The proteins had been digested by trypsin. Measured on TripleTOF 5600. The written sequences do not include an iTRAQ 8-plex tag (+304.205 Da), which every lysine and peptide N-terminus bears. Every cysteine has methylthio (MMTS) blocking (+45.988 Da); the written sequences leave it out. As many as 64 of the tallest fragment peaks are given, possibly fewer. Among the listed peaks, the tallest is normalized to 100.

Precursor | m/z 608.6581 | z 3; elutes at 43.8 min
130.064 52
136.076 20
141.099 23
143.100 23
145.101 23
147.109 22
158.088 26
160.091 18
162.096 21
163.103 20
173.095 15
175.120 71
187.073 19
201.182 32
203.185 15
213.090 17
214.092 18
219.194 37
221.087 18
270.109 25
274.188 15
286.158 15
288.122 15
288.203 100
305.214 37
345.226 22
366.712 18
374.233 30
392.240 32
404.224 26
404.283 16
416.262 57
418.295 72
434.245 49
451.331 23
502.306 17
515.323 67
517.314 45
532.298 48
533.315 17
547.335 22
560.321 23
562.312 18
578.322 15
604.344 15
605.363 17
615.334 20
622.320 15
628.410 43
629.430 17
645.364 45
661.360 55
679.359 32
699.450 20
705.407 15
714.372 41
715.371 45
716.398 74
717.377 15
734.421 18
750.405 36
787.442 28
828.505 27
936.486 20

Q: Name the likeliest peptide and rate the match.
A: SWTAADTAAQITQR (confidence 99%)

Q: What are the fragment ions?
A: 175.120 -> y_1; 404.224 -> y_3; 517.314 -> y_4; 645.364 -> y_5; 716.398 -> y_6; 787.442 -> y_7; 392.240 -> b_1; 578.322 -> b_2; 679.359 -> b_3; 750.405 -> b_4; 936.486 -> b_6; 560.321 -> b_2-H2O; 661.360 -> b_3-H2O; 305.214 -> cleaved tag

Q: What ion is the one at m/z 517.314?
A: The identity of the m/z 517.314 peak is y_4: the last 4 residues (ITQR), charge 1+.

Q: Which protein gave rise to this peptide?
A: HLA class I histocompatibility antigen, B alpha chain (HLA-B, P01889), residues 156 to 169; the same sequence is also encoded elsewhere (other genes: 1).

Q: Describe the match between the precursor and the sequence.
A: The expected m/z is 608.6566, making the error +2.4 ppm.

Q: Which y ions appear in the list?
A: y1, y3, y4, y5, y6 and y7.